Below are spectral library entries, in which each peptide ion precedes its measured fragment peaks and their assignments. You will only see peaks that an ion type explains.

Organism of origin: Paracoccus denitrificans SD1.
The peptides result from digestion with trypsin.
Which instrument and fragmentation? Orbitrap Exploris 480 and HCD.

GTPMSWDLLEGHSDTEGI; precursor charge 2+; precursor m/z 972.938
189.123	13	y2
228.134	100	a3
238.118	35	b3-H2O
256.129	19	b3
298.121	16	internal PMS-H2O
300.155	18	y3-H2O
316.132	52	internal PMS
456.189	18	b5-H2O
617.239	47	internal PMSWD
642.267	14	b6-H2O
757.292	12	b7-H2O
758.331	24	y7
815.352	63	y8
870.379	19	b8-H2O
893.900	55	y16++
926.376	18	y9-H2O
944.394	49	y9
1057.470	46	y10
1170.565	36	y11
1285.589	54	y12
1471.668	36	y13
1558.703	63	y14
1689.744	13	y15
1690.751	15	y15 iso1
Est. probability: 0.99

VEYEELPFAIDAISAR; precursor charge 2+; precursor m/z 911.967
136.076	9	immonium Y
175.119	5	y1
183.149	2	internal LP-CO
201.123	6	a2
211.144	2	internal LP
229.118	14	b2
241.082	2	internal EE-H2O
243.133	2	internal EL
259.092	6	internal EE
265.118	5	internal EY-CO
275.102	3	internal EY-H2O
293.113	12	internal EY
316.164	2	y3-NH3
333.188	5	y3
354.166	2	internal EEL-H2O
372.176	4	internal EEL
392.182	5	b3
404.143	4	internal EYE-H2O
422.156	14	internal EYE
517.309	9	y5
521.224	5	b4
530.791	2	y10++
535.239	4	internal YEEL
551.196	5	internal EYEE
622.273	2	a5
632.339	6	y6
650.266	6	b5
735.352	2	a6
745.426	5	y7
763.348	3	b6
816.458	5	y8
963.530	4	y9
1043.549	3	y10-NH3
1060.578	100	y10
1173.662	11	y11
1302.708	7	y12
1431.750	4	y13
1594.798	3	y14
Est. probability: 0.99

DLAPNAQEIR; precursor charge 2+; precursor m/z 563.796
84.045	4	immonium E-H2O
86.097	22	immonium L/I
87.056	9	immonium N
88.040	4	a1
102.055	7	immonium E
141.102	6	internal AP-CO
169.097	3	internal AP
175.119	17	y1
186.087	3	internal NA
201.123	92	a2
212.103	15	internal PN
229.118	95	b2
283.138	6	internal APN
288.203	15	y2
300.155	13	b3
405.708	16	y7-NH3++
414.222	87	y7++
417.245	6	y3
449.740	12	y8++
616.342	24	y5
730.385	23	y6
810.407	4	y7-NH3
827.437	100	y7
898.472	19	y8
Est. probability: 0.99

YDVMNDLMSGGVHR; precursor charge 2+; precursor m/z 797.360
110.071	8	immonium H
136.076	34	immonium Y
175.119	48	y1
203.121	9	internal VM-CO
230.076	3	internal ND
231.116	4	internal VM
246.090	8	internal MN
251.103	14	a2
279.097	93	b2
312.178	20	y2
350.172	9	a3
361.117	19	internal MND
378.165	72	b3
460.187	9	internal DVMN
468.268	4	y4
525.292	33	y5
543.258	4	y10++
608.779	16	y11++
612.321	81	y6
658.314	10	y12++
715.831	3	y13++
721.253	9	b6-NH3
738.275	8	b6
743.362	96	y7
856.445	62	y8
954.453	4	y9-NH3
971.471	51	y9
1068.492	10	y10-NH3
1085.514	100	y10
1199.534	9	y11-NH3
1216.555	71	y11
1315.628	12	y12
Est. probability: 0.99